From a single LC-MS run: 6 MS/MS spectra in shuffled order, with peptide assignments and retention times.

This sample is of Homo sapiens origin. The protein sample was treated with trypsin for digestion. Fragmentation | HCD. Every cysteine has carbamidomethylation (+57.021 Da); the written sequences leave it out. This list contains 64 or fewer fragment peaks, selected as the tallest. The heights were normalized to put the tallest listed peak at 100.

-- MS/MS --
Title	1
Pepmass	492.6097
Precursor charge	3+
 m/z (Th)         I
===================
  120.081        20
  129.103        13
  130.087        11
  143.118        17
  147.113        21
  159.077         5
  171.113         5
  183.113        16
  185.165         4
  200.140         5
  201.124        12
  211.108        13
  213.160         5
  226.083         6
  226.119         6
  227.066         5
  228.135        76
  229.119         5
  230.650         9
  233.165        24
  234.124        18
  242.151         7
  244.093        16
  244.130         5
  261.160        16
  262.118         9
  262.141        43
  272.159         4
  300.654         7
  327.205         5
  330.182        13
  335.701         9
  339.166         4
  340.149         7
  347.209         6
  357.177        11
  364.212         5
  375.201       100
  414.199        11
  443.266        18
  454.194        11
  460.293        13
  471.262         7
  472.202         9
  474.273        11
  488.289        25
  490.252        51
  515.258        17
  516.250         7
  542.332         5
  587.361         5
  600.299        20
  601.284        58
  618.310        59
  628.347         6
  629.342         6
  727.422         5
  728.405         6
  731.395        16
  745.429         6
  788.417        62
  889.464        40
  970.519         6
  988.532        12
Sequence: LNFIVTGLQDIDK (99%)
Peak labels:
375.201,b3
228.135,b2
788.417,y7
618.310,y5
601.284,y5-NH3
490.252,y4
262.141,y2
889.464,y8
488.289,b4
233.165,int FI-CO
147.113,y1
120.081,imm(F)
600.299,y5-H2O
234.124,int NF-CO
143.118,int GL-CO
731.395,y6
183.113,int VT-H2O
261.160,int FI
244.093,int QD
129.103,y1-H2O
211.108,b2-NH3
460.293,a4
201.124,int VT
988.532,y9
130.087,y1-NH3
474.273,int NFIV
414.199,int GLQD
357.177,int LQD
262.118,int NF
472.202,int QDID
300.654,y5-H2O^2+
242.151,int LQ
471.262,b4-NH3
745.429,b7
970.519,y9-H2O
347.209,a3
728.405,b7-NH3
229.119,int DI
159.077,int TG
587.361,b5
171.113,int GL
200.140,a2
244.130,y2-H2O
213.160,int IV
727.422,b7-H2O
272.159,int TGL
185.165,int IV-CO
Recorded at 57.8 min

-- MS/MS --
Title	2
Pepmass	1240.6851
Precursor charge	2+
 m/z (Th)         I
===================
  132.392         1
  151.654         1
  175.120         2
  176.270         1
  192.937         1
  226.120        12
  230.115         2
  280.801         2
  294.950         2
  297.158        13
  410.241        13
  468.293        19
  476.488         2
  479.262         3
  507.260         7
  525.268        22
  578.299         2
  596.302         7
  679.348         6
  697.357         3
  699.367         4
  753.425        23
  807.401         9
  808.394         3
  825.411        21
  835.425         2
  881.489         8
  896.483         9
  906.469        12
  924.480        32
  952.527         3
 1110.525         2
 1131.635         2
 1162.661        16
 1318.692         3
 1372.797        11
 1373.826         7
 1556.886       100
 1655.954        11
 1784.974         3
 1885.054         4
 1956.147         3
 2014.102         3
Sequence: PQALDATQVPSPLPLAQPSTPPVR (99%)
Peak labels:
1556.886,y15
924.480,b9
753.425,y7
525.268,b5
825.411,b8
468.293,y4
1162.661,y11
410.241,b4
297.158,b3
906.469,b9-H2O
226.120,b2
1372.797,y13
1655.954,y16
807.401,b8-H2O
896.483,a9
881.489,y8
507.260,b5-H2O
596.302,b6
679.348,b7-H2O
1885.054,y18
1318.692,b13
697.357,b7
808.394,b8-NH3
952.527,y9
578.299,b6-H2O
175.120,y1
230.115,int TQ
Recorded at 48.9 min

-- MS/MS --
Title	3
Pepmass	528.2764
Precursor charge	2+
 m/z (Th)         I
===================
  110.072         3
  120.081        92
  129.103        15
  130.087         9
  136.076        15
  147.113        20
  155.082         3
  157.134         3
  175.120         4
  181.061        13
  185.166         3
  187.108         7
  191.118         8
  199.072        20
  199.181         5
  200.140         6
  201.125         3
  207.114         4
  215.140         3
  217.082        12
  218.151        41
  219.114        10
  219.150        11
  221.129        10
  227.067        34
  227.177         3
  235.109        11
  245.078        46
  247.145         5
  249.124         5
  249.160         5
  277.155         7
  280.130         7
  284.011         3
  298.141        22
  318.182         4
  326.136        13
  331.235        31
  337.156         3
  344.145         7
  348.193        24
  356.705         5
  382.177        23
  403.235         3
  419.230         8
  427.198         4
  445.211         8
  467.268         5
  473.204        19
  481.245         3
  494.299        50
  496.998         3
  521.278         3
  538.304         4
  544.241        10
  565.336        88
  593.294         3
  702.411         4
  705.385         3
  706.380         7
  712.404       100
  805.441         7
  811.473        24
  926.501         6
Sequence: EDVFAYLAK (99%)
Peak labels:
712.404,y6
120.081,imm(F)
565.336,y5
494.299,y4
245.078,b2
218.151,y2
227.067,b2-H2O
331.235,y3
811.473,y7
348.193,y6-NH3^2+
382.177,int FAY
147.113,y1
473.204,b4-H2O
136.076,imm(Y)
129.103,y1-H2O
326.136,b3-H2O
217.082,a2
235.109,int AY
219.150,int VF-CO
219.114,int FA
544.241,b5-H2O
130.087,y1-NH3
419.230,int AYLA
191.118,int FA-CO
277.155,int YL
344.145,b3
200.140,y2-H2O
926.501,y8
247.145,int VF
356.705,y6^2+
249.160,int YL-CO
318.182,int VFA
207.114,int AY-CO
201.125,y2-NH3
481.245,int VFAY
Recorded at 49.1 min

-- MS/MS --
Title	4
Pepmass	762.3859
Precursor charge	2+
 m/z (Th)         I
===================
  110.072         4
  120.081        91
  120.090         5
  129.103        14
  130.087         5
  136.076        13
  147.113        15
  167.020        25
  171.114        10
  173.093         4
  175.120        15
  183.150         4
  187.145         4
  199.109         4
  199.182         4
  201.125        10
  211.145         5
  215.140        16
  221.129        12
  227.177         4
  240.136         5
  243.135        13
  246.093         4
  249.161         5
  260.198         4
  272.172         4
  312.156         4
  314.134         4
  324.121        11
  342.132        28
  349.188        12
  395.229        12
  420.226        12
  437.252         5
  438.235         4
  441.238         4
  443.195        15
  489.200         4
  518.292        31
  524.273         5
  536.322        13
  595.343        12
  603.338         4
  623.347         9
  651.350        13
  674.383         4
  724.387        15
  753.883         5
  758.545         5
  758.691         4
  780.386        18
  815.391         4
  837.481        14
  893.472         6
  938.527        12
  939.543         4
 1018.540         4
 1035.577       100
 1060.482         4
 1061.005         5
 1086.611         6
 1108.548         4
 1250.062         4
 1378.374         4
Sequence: (pyro)-QETFPTLETVFTK (99%)
Peak labels:
1035.577,y9
120.081,imm(F)
518.292,y9^2+
342.132,b3
215.140,int TL
724.387,y6
147.113,y1
129.103,y1-H2O
837.481,y7
243.135,int LE
395.229,y3
938.527,y8
595.343,y5
324.121,b3-H2O
201.125,int TV
171.114,int PT-CO
130.087,y1-NH3
753.883,prec-NH3^2+
1018.540,y9-NH3
489.200,b4
199.109,int PT
187.145,int TL-CO
441.238,int PTLE
314.134,a3
Recorded at 59.1 min

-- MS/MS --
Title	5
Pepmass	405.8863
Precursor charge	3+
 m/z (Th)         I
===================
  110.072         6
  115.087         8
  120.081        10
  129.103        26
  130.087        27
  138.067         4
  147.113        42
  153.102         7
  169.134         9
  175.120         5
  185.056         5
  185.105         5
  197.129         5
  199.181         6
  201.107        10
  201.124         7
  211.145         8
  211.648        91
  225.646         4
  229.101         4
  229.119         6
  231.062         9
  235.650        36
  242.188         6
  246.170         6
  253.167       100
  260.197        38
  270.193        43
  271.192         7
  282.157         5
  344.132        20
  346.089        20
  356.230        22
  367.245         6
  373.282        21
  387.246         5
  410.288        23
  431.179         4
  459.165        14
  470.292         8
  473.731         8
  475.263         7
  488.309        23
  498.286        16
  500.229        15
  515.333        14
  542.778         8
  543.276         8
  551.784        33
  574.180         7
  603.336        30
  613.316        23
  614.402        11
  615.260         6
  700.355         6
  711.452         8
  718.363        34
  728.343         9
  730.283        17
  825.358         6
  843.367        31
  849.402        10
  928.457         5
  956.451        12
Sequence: IRPMDDDLLK (99%)
Peak labels:
253.167,b2-NH3
270.193,b2
147.113,y1
260.197,y2
235.650,y4-H2O^2+
718.363,y6
551.784,y9^2+
843.367,b7
603.336,y5
130.087,y1-NH3
129.103,y1-H2O
613.316,b5
488.309,y4
373.282,y3
346.089,int DDD
498.286,b4
500.229,int RPMD
956.451,b8
849.402,y7
201.107,int PM-CO
231.062,int DD
728.343,b6
470.292,a4
543.276,y9-H2O^2+ isotope
473.731,y8^2+
542.778,y9-H2O^2+
574.180,int PMDDD
201.124,int DL-CO
825.358,b7-H2O
242.188,y2-H2O
700.355,y6-H2O
367.245,b3
229.119,int DL
928.457,a8
175.120,b3-H2O^2+
229.101,int PM
Recorded at 37.2 min

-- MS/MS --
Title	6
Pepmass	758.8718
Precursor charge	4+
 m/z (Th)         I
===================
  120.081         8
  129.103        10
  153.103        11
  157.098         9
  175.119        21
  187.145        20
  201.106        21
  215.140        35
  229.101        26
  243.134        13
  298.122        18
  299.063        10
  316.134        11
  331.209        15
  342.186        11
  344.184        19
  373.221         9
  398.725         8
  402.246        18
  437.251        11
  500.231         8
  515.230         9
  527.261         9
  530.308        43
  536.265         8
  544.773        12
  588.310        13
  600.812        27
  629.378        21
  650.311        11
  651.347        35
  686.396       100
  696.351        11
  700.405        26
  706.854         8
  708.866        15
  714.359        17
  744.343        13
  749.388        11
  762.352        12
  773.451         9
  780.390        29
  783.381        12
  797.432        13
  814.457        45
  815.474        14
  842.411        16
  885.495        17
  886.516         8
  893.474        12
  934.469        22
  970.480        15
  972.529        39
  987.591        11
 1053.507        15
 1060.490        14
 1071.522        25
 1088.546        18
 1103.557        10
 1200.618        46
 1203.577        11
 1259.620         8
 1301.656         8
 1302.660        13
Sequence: FSHQTLQQTPMISTMTPMSAQGVQAGVR (90%)
Peak labels:
686.396,y7
1200.618,y12
814.457,y8
530.308,y5
972.529,y10
215.140,int TL
651.347,y13^2+
600.812,y12^2+
229.101,int PM
1071.522,b9
201.106,int PM-CO
175.119,y1
629.378,y6
187.145,int TL-CO
402.246,y4
298.122,int PMS-H2O
714.359,b6
885.495,y9
842.411,b7
331.209,y3
970.480,b8
1053.507,b9-H2O
797.432,y8-NH3
1302.660,y13 isotope
342.186,int PMI
650.311,b11^2+
316.134,int PMS
696.351,b6-H2O
1103.557,y11
129.103,int GV-CO
157.098,int GV
515.230,int PMSAQ
527.261,b9-H2O^2+
706.854,b12^2+
536.265,b9^2+
120.081,imm(F)
1301.656,y13
500.231,b4
Recorded at 46.1 min